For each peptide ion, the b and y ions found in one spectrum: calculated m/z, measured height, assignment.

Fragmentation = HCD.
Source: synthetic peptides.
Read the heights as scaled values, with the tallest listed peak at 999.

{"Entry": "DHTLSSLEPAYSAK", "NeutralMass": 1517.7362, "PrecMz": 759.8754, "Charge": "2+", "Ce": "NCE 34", "data": [[147.113,290,"y1+"],[218.150,130,"y2+"],[253.093,999,"b2+"],[305.182,180,"y3+"],[354.141,380,"b3+"],[467.225,60,"b4+"],[468.245,140,"y4+"],[539.282,70,"y5+"],[554.257,40,"b5+"],[636.335,450,"y6+"],[754.373,50,"b7+"],[765.378,70,"y7+"],[878.462,40,"y8+"],[883.416,60,"b8+"],[965.494,120,"y9+"],[1052.526,180,"y10+"],[1165.610,130,"y11+"],[1266.658,120,"y12+"]]}

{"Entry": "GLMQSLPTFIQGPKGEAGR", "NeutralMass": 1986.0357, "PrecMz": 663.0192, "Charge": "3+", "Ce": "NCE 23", "data": [[171.113,34,"b2+"],[302.153,46,"b3+"],[430.212,34,"b4+"],[517.244,34,"b5+"],[580.315,23,"y11++"],[630.328,103,"b6+"],[630.838,11,"y12++"],[679.365,999,"y13++"],[735.907,207,"y14++"],[771.411,23,"y8+"],[779.423,436,"y15++"],[843.452,195,"y16++"],[908.972,57,"y17++"]]}

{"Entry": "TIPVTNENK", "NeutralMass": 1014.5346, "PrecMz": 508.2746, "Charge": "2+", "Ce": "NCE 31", "data": [[147.113,40,"y1+"],[215.139,160,"b2+"],[261.156,80,"y2+"],[390.198,30,"y3+"],[401.209,999,"y7++"],[504.241,70,"y4+"],[605.289,539,"y5+"],[704.357,190,"y6+"],[801.410,859,"y7+"]]}

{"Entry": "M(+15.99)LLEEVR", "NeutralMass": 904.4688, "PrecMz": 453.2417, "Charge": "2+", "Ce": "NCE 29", "data": [[175.119,90,"y1+"],[261.127,240,"b2+"],[274.187,270,"y2+"],[323.182,30,"y5++"],[374.211,140,"b3+"],[403.230,160,"y3+"],[532.273,549,"y4+"],[645.357,999,"y5+"],[758.441,180,"y6+"]]}

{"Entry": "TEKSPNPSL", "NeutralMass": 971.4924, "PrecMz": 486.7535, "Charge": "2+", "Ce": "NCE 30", "data": [[132.102,90,"y1+"],[219.134,120,"y2+"],[231.098,350,"b2+"],[316.187,669,"y3+"],[329.164,150,"b6++"],[359.193,110,"b3+"],[377.690,320,"b7++"],[421.206,140,"b8++"],[430.230,20,"y4+"],[446.225,230,"b4+"],[527.282,80,"y5+"],[543.277,40,"b5+"],[614.314,60,"y6+"],[657.320,999,"b6+"],[742.409,500,"y7+"],[754.373,10,"b7+"],[841.405,50,"b8+"],[871.452,80,"y8+"]]}